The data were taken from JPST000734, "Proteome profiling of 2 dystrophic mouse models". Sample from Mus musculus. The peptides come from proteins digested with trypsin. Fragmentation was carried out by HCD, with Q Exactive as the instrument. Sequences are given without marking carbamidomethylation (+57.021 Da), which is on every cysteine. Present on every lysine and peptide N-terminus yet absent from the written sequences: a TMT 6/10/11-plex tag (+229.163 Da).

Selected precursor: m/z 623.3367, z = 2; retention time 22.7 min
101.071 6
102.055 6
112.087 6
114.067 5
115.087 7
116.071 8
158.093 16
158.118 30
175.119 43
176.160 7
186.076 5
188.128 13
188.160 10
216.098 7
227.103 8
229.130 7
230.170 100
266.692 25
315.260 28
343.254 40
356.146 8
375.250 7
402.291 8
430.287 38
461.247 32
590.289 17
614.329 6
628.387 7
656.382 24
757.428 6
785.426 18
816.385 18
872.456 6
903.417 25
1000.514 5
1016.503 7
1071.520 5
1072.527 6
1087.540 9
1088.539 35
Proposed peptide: LSPEESQAR - 99%
Modified residues: only the fixed ones
Formula: C49[13C]4H89N14[15N]O19
Theoretical neutral mass: 1244.6564 Da
Mass error: +2.0 ppm
Intensity explained: 73%
Cleavages seen: 7 of 8
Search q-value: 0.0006
From protein: Reticulocalbin-3 (Rcn3, Q8BH97)
Species: Mus musculus
Residues whose order the peaks leave open: P3-E4
Annotated peaks:
* 101.071 = Imm-Q
* 102.055 = Imm-E
* 112.087 = Imm-R-NH3
* 158.093 = y1-NH3
* 175.119 = y1
* 216.098 = int SQ
* 227.103 = int PE
* 229.130 = y2-NH3
* 230.170 = cleaved tag
* 315.260 = a1
* 343.254 = b1
* 356.146 = int PEE
* 402.291 = a2
* 430.287 = b2
* 461.247 = y4
* 590.289 = y5
* 614.329 = precursor-H2O^2
* 628.387 = a4
* 656.382 = b4
* 757.428 = a5
* 785.426 = b5
* 816.385 = y7
* 872.456 = b6
* 903.417 = y8
* 1000.514 = b7